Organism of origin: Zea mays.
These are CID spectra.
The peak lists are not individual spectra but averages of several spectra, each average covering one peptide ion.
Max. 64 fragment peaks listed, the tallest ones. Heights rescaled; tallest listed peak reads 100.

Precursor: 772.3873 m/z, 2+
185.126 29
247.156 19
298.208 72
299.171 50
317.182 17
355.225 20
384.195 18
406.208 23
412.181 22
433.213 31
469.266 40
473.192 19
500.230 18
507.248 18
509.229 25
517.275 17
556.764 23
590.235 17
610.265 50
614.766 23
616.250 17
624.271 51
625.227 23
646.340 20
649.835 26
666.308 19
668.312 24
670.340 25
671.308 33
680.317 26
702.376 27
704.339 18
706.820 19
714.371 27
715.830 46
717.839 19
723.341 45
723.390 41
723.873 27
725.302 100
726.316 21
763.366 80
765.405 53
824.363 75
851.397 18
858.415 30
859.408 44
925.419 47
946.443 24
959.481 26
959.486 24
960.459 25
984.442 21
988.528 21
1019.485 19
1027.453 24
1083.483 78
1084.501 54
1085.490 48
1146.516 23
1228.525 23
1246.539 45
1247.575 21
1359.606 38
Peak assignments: 185.126 = b2, 298.208 = b3, 509.229 = y4, 610.265 = y5, 614.766 = y11-H2O^2, 671.308 = y12-H2O^2, 680.317 = y12^2, 702.376 = b7-H2O, 706.820 = y13-H2O^2, 715.830 = y13^2, 725.302 = y6, 726.316 = y6+i, 763.366 = precursor-H2O^2, 824.363 = y7, 925.419 = y8, 1019.485 = y10-CH4SO, 1083.483 = y10, 1084.501 = y10+i, 1085.490 = y10+2i, 1228.525 = y11-H2O, 1246.539 = y11, 1359.606 = y12
Suggested sequence: IALYGTTVDTTNM(ox)K
Posterior probability: 99%
Chemical formula: C66H110N16O24S
Monoisotopic mass: 1542.7600 Da
Bond coverage: 9 of 13